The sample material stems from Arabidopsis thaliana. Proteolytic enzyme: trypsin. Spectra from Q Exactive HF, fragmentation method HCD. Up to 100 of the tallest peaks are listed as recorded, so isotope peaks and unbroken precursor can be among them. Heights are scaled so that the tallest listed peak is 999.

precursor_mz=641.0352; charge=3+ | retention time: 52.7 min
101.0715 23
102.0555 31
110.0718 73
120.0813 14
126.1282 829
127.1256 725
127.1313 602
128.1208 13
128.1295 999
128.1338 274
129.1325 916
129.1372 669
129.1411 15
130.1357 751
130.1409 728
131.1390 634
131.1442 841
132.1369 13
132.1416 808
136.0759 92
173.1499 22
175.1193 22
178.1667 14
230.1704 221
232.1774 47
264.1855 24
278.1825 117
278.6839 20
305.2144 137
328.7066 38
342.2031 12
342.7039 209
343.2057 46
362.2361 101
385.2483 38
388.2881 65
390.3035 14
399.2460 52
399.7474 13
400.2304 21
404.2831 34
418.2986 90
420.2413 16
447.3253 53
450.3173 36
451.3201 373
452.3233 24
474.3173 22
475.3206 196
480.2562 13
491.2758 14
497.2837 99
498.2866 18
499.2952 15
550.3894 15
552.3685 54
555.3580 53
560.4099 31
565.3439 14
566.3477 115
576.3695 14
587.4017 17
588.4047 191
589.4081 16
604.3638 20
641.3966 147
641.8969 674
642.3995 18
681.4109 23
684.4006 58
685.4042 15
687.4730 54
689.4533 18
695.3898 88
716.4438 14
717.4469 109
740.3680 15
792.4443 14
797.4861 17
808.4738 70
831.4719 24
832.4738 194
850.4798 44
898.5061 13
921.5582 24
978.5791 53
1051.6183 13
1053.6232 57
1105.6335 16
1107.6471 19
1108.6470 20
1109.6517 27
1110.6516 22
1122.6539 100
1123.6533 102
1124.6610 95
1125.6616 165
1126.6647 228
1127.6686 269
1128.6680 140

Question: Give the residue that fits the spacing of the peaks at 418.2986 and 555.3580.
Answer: It works out to 137.0594, which fits histidine (H) (residue mass 137.0589).

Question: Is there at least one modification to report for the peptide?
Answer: Yes, this peptide has a TMTpro tag on the N-terminus and a TMTpro tag on K11.

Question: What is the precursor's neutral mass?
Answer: 1920.084 Da, calculated as (m/z − 1.00728) × 3.

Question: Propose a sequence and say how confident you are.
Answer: (+304.21)-LHEILSDQETK(+304.21)
Assignment confidence: 0.99

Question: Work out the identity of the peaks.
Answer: 128.1295 [reporter ion]; 129.1325 [reporter ion]; 131.1442 [reporter ion]; 126.1282 [reporter ion]; 132.1416 [reporter ion]; 130.1357 [reporter ion]; 130.1409 [reporter ion]; 127.1256 [reporter ion]; 129.1372 [reporter ion]; 131.1390 [reporter ion]; 127.1313 [reporter ion]; 451.3201 [y_1]; 128.1338 [reporter ion]; 342.7039 [b_3++]; 305.2144 [cleaved tag]; 278.1825 [b_2++]; 418.2986 [b_1]; 110.0718 [immonium H]; 684.4006 [b_3]; 552.3685 [y_2]; 555.3580 [b_2]; 399.2460 [b_4++]; 343.2057 [b_3++ 13C]; 102.0555 [immonium E]; 452.3233 [y_1 13C]; 681.4109 [y_3]; 101.0715 [immonium Q]; 278.6839 [b_2++ 13C]; 797.4861 [b_4]; 685.4042 [b_3 13C]; 129.1411 [reporter ion]; 390.3035 [a_1]; 792.4443 [y_4-NH3]; 399.7474 [b_4++ 13C]; 132.1369 [reporter ion]
Probable co-eluting peptide: (+304.21)-VALVYGQM(+15.99)NEPPGAR (3+), giving 175.1193 [y_1]; 400.2304 [y_4]; 475.3206 [b_2]; 497.2837 [y_5]; 588.4047 [b_3]; 687.4730 [b_4]; 740.3680 [y_7]